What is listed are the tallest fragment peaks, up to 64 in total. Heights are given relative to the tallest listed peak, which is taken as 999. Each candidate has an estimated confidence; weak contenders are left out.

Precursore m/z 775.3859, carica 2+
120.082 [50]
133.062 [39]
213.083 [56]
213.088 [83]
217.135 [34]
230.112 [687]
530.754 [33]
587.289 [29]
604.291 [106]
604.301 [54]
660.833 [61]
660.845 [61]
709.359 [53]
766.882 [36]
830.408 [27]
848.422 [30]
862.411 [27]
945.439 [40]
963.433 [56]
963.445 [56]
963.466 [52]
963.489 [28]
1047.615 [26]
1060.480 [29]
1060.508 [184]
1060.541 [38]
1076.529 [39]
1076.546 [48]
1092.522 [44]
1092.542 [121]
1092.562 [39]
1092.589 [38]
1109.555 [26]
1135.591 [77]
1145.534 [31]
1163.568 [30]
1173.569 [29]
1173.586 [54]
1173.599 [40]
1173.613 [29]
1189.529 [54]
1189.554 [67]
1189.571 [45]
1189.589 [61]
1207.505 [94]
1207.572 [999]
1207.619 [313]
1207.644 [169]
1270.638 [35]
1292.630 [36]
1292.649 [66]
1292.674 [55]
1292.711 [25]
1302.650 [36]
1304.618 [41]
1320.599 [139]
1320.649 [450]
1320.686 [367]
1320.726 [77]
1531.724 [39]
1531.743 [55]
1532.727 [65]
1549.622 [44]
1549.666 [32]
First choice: FPTKERAFDDIPN (fairly confident, 90%)
Molecular formula: C70H104N18O22; Theoretical neutral mass: 1548.7573 Da; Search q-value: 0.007; Protein: Carbohydrate sulfotransferase 12 (CHST12, Q9NRB3); Position in protein: 139-151; Organism: Homo sapiens; Measured neutral mass: 1548.757 Da; Order not shown by the fragments: F1-D9
Identified fragments: imm. F 120.08; y1 133.06; y2-17 213.09; a2 217.14; y2 230.11; b10^2 604.29; b11^2 660.83; b12^2 709.36; precursor-17^2 766.88; b9 1092.54; b10-18 1189.57; b10 1207.57; b11-18 1302.65; b11 1320.65

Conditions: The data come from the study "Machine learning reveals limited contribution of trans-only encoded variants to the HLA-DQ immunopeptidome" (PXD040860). In terms of species, the sample is from Homo sapiens. Sample details: run type: fraction series; strain: IHW09084; material: HLA-homozygous B lymphoblastoid cells; medium: RPMI with 15% fetal bovine serum and sodium pyruvate; extract: HLA-DQ-bound peptides (SPVL3 antibody affinity eluate); fraction: RP-HPLC fraction 20. These peptides were analyzed without prior protease digestion. Note that the instrument was TripleTOF 5600.